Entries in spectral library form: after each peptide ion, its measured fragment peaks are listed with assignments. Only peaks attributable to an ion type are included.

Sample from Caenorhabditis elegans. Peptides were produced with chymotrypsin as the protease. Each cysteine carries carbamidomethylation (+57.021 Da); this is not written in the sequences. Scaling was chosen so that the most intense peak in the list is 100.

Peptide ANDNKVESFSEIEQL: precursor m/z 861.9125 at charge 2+
186.087=14.3 b2
242.150=66.1 y2-H2O
260.161=19.9 y2
371.193=13.7 y3-H2O
415.157=12.0 b4
463.220=100.0 int VESF
526.228=13.5 b5-NH3
543.252=13.9 b5
624.312=12.2 b6-H2O
642.322=33.2 b6
771.365=34.0 b7
858.397=13.7 b8
1005.464=12.3 b9
1074.482=8.3 b10-H2O
1092.492=9.4 b10
1203.527=11.2 b11-H2O
1221.540=37.1 b11
1334.623=8.4 b12
Chance of being right: 99%

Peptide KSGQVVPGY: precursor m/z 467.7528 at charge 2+
136.076=19.5 immonium Y
182.081=19.7 y1
239.103=13.8 y2
273.120=15.7 int SGQ
285.156=11.5 int GQV
336.156=100.0 y3
372.188=17.7 int SGQV
384.188=7.8 b4-NH3
401.215=12.0 b4
472.288=22.2 a5
500.283=43.5 b5
571.357=26.0 a6
599.352=33.4 b6
Chance of being right: 99%

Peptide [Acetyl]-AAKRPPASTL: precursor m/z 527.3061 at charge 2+
132.102=60.1 y1
215.139=37.2 y2-H2O
233.150=100.0 y2
469.288=89.2 b4
585.326=99.2 y6
706.436=34.3 a7
734.433=59.5 b7
741.426=87.2 y7
793.470=42.8 a8
803.453=85.6 b8-H2O
821.466=56.1 b8
869.521=43.9 y8
940.552=36.8 y9
Chance of being right: 99%

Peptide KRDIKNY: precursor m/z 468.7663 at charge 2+
136.076=66.9 immonium Y
182.081=29.4 y1
268.177=20.1 b2-NH3
279.098=35.0 y2-NH3
285.204=14.4 b2
296.125=19.6 y2
383.204=31.4 b3-NH3
400.231=73.7 b3
485.320=30.8 a4
496.289=20.0 b4-NH3
513.315=40.9 b4
624.384=14.6 b5-NH3
641.410=100.0 b5
737.443=66.7 b6-H2O
755.453=56.9 b6
Chance of being right: 99%

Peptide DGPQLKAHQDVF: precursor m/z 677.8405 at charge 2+
166.086=9.6 y1
398.168=14.5 b4
452.189=11.0 int AHQD
479.741=11.5 b9-NH3²⁺
511.252=9.9 b5
645.300=9.4 y5
710.383=10.9 b7
819.448=19.0 a8
844.431=12.7 y7
847.442=18.4 b8
975.501=64.4 b9
1072.518=16.7 b10-H2O
1090.528=100.0 b10
Chance of being right: 99%

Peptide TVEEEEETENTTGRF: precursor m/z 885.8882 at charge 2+
173.129=100.0 a2
201.124=37.2 b2
213.087=13.5 int ET-H2O
231.098=21.8 int ET
312.156=6.9 b3-H2O
330.166=12.8 b3
342.130=7.3 int EET-H2O
360.139=6.7 int EET
370.126=12.5 int EEE-H2O
379.210=14.9 y3
388.136=12.5 int EEE
480.257=14.8 y4
517.177=5.3 int EEEE
581.307=9.9 y5
695.349=25.2 y6
824.393=15.5 y7
925.439=47.8 y8
1036.464=18.8 y9-H2O
1054.483=35.4 y9
1165.508=7.1 y10-H2O
1183.525=30.2 y10
1294.547=10.7 y11-H2O
1312.570=31.5 y11
1423.598=11.2 y12-H2O
1441.609=23.2 y12
1552.651=5.6 y13-H2O
1570.654=27.7 y13
Chance of being right: 99%